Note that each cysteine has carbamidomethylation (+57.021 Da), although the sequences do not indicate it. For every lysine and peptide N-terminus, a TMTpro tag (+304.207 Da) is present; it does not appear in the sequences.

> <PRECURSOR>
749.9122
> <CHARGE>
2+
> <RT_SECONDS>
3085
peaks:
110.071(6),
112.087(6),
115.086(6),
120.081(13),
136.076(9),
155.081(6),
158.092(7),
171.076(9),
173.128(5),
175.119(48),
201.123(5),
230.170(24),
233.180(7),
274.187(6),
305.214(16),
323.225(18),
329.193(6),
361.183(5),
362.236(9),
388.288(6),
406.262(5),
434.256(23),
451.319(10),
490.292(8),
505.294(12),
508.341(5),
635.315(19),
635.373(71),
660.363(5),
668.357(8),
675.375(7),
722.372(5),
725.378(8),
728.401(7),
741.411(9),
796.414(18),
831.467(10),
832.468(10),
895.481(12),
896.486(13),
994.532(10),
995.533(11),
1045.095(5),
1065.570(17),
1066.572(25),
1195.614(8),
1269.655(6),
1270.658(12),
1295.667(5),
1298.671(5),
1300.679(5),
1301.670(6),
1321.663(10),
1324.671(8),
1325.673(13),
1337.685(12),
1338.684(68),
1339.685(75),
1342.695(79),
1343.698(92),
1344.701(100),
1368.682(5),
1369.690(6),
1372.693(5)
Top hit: EAYGAVTQTVR
Estimated confidence: 0.99
Mods: only the fixed ones
Chemical formula: C59[13C]7H108N16[15N]2O21
Matched intensity: 23%
Cleavages seen: 8 of 10
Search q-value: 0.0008
Source protein: Phosphomevalonate kinase (PMVK, Q15126)
Organism: Homo sapiens
Order taken from the database: T7-T9
Identified fragments: 175.119 [y1], 434.256 [b1], 796.414 [b5], 1065.570 [y10], 305.214 [intact tag], 896.486 [b6 iso1], 505.294 [b2], 895.481 [b6], 995.533 [y9 iso1], 994.532 [y9], 832.468 [y8 iso1], 831.467 [y8], 136.076 [imm(Y)], 725.378 [b4], 668.357 [b3], 158.092 [y1-NH3], 112.087 [imm(R-NH3)], 274.187 [y2], 406.262 [a1]

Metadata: The sample comes from Homo sapiens. Digest: trypsin. Instrument and fragmentation method: Orbitrap Exploris 480, HCD.